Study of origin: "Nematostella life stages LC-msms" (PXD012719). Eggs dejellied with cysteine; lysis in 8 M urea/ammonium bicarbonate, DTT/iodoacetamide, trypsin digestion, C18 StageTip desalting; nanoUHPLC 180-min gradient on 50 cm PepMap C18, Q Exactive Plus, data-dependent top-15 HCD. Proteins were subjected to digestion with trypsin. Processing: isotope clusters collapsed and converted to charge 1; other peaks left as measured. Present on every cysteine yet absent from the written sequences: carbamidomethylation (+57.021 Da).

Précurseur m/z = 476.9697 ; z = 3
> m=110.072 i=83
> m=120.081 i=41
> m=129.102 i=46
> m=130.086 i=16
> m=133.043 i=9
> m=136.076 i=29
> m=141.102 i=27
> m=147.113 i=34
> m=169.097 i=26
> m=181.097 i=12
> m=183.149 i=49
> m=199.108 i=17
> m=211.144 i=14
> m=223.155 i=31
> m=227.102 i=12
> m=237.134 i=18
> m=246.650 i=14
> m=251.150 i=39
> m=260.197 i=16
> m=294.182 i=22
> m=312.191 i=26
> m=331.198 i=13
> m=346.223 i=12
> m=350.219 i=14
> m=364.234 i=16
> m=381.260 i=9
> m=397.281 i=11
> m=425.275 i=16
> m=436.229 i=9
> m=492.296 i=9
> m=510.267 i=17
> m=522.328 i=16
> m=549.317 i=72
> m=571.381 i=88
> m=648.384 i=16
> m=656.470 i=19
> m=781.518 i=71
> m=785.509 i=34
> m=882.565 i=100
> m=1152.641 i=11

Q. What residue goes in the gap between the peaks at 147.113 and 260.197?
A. Gap of 113.084 observed, consistent with residue mass 113.084 for leucine or isoleucine (L/I).

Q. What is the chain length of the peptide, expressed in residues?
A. Peptide length = 13 residues.

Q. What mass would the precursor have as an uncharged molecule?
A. 1427.887 Da, from (m/z − 1.00728) × 3.

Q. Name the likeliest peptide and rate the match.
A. HIIQGVPIPTIIK
Conf.: confident, 99%

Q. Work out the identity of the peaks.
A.
- H immonium, 110.072
- y1-H2O, 129.102
- y1-NH3, 130.086
- y1, 147.113
- int(PT-H2O), 181.097
- int(PI-CO), 183.149
- int(PT), 199.108
- int(PI), 211.144
- a2, 223.155
- b4++, 246.650
- b2, 251.150
- y2, 260.197
- int(IPT-H2O), 294.182
- int(IPT), 312.191
- b3-H2O, 346.223
- b3, 364.234
- int(IPTI), 425.275
- b4, 492.296
- int(PIPTI), 522.328
- b5, 549.317
- y5, 571.381
- b6, 648.384
- y7, 781.518

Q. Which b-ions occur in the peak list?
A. b2, b3, b4, b5 and b6.

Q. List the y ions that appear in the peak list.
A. y1, y2, y5 and y7.

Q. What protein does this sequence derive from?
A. Large ribosomal subunit protein uL11 (NEMVEDRAFT_v1g186757, A7S7X1), residues 49 to 61.

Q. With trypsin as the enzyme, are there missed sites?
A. The peptide contains none.